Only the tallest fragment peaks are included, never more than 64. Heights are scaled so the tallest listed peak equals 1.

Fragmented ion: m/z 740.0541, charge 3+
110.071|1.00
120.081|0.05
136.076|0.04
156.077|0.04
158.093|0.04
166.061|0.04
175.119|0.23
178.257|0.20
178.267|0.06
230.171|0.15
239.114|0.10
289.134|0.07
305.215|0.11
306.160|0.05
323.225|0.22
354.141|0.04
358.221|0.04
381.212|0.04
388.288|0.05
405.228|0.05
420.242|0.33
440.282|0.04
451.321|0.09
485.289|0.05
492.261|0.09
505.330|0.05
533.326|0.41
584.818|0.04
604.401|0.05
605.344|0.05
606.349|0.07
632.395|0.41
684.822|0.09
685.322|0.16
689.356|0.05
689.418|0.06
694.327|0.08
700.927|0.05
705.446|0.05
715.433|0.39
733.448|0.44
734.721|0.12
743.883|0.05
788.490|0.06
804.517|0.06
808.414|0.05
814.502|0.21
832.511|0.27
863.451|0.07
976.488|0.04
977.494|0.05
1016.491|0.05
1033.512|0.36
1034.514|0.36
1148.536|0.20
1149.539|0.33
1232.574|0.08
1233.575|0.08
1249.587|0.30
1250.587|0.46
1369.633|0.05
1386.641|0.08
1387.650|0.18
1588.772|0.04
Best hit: [TMTpro]-DLVTVHTDGNEQLSVMR
Match confidence: high
Alternative assignments: none close
Monoisotopic mass: 2217.1384 Da
Precursor mass error: +0.9 ppm
Share of listed intensity explained: 71%
Backbone bonds with an ion: 14 of 16
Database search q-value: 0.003
From protein: Echinoderm microtubule-associated protein-like 1 (Eml1, Q05BC3)
Observed mass: 2217.140 Da
Fragment ions:
110.071  imm. H
1250.587  y11+ 13C
733.448  b4+
533.326  b2+
632.395  b3+
715.433  b4-H2O+
1033.512  y9+
1034.514  y9+ 13C
420.242  b1+
1249.587  y11+
832.511  b5+
175.119  y1+
814.502  b5-H2O+
1148.536  y10+
305.215  tag ion
239.114  int HT
492.261  y4+
684.822  y12-H2O++
1386.641  y12+
289.134  y2-NH3+
804.517  a5+
605.344  y5+
485.289  b6++
977.494  y8+ 13C
505.330  a2+
306.160  y2+
1016.491  y9-NH3+
604.401  a3+
405.228  y3+
705.446  a4+
976.488  y8+
158.093  y1-NH3+
354.141  int HTD

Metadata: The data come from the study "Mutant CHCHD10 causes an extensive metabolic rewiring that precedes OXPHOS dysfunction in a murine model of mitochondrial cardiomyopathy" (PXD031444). Derived from Mus musculus. Sample details: material: heart. Peptides were generated by digestion with trypsin. The measurements used Orbitrap Fusion Lumos as the mass spectrometer and HCD for fragmentation.